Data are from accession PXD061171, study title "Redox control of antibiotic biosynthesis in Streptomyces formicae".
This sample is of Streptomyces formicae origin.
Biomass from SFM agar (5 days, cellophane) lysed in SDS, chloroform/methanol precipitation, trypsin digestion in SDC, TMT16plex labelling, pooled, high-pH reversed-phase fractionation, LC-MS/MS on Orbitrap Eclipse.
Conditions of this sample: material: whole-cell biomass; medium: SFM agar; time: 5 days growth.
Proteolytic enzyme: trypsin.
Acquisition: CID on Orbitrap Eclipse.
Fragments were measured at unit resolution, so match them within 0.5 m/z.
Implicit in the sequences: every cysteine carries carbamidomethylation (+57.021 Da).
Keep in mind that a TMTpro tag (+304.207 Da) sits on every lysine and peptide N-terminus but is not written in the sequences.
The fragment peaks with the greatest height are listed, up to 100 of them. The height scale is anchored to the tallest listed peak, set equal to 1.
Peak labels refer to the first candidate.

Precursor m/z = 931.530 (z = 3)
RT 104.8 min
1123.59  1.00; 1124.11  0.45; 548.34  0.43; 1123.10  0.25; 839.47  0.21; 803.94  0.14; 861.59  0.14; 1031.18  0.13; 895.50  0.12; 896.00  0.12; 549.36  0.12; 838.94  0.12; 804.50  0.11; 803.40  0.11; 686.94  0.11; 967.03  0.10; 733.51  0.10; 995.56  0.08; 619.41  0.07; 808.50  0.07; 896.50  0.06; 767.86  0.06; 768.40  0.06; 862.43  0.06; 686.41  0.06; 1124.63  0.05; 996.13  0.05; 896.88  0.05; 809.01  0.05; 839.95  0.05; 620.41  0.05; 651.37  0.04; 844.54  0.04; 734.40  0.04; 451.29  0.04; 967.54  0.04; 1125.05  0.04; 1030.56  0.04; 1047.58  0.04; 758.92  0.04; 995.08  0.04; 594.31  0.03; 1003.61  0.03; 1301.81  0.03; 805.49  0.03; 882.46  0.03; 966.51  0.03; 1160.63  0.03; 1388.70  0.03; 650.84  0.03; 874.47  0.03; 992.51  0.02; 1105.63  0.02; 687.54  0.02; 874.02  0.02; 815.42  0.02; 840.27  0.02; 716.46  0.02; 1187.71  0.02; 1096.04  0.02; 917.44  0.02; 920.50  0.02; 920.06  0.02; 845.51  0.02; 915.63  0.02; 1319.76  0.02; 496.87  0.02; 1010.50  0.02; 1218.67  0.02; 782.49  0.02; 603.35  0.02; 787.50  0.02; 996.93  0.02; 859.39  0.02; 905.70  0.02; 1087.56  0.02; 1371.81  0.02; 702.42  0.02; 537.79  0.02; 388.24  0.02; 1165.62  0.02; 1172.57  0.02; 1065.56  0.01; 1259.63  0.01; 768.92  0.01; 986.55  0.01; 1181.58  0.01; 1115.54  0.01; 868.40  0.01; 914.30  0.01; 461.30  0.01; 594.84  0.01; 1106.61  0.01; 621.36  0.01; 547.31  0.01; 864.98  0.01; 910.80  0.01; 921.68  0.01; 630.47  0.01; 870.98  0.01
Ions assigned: [(1123.59, "b20++"), (548.34, "y2"), (861.59, "y6"), (895.50, "y16++ or b14++"), (549.36, "y2 13C"), (838.94, "b13++"), (804.50, "y5"), (803.40, "y14++ or b12++"), (967.03, "b16++"), (733.51, "y4"), (619.41, "y3"), (862.43, "y6 13C"), (734.40, "y4 13C"), (451.29, "y1"), (1030.56, "b18++"), (758.92, "b11-H2O++"), (995.08, "b17++"), (805.49, "y5 13C"), (874.47, "b5"), (716.46, "y4-NH3")]
Sequence: QALEQEALLAYAAIAAGANAPK, secure
Formula: C113[13C]14H208N28[15N]4O37
Backbone bonds with an ion: 8 of 21
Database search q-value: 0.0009
Neutral mass: 2791.568 Da
Residues whose order the peaks leave open: Q1-Q5, E6-A13, I14-A16